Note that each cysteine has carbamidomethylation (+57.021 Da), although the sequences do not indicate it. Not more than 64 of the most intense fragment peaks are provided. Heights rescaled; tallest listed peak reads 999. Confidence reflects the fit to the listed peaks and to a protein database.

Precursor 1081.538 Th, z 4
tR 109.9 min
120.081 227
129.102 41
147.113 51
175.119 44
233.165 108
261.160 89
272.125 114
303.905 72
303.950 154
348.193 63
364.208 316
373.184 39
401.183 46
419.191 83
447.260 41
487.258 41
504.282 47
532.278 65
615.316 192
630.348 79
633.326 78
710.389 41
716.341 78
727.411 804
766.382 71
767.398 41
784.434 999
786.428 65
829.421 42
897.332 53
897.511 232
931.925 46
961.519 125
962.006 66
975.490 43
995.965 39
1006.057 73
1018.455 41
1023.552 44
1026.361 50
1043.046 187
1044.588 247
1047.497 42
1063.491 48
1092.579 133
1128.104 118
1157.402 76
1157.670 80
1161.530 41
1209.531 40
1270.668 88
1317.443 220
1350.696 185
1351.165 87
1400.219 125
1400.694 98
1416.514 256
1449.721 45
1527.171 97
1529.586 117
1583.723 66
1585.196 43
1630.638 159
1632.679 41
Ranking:
1. SSAAQAIHPGYGFLSENMEFAELCKQEGIIFIGPPSSAIR [90%]
Modified residues: only the fixed ones
Chemical formula: C193H296N50O59S2
Calculated monoisotopic mass: 4322.1140 Da
Matched intensity: 51%
Backbone bonds with an ion: 11 of 39
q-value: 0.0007
Protein's organism: Mus musculus
Residues whose order the peaks leave open: S1-H8, P9-L14, S15-E19, F20-G28, P35-I39
Peak labels:
imm F 120.08
y(1) 175.12
internal FL-CO 233.17
internal FL 261.16
internal PSS 272.13
internal FLS 348.19
y(7)²⁺ 364.21
y(6) 630.35
y(7)-NH3 710.39
y(7) 727.41
b(8) 766.38
y(8)-NH3 767.40
y(8) 784.43
y(9) 897.51
b(19)²⁺ 995.97
b(28)³⁺ 1018.46
y(10) 1044.59
y(11) 1157.67
b(14) 1400.69
b(28)²⁺ 1527.17
b(29)²⁺ 1583.72

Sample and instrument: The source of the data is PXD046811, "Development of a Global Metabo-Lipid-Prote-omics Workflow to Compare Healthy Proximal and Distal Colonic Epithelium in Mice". Taxon: Mus musculus. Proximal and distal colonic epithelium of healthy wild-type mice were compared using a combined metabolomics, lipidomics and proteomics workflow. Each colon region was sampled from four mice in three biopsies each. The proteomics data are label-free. Cleavage enzyme: trypsin. The mass spectrometer used was Q Exactive HF-X, with HCD as the fragmentation method.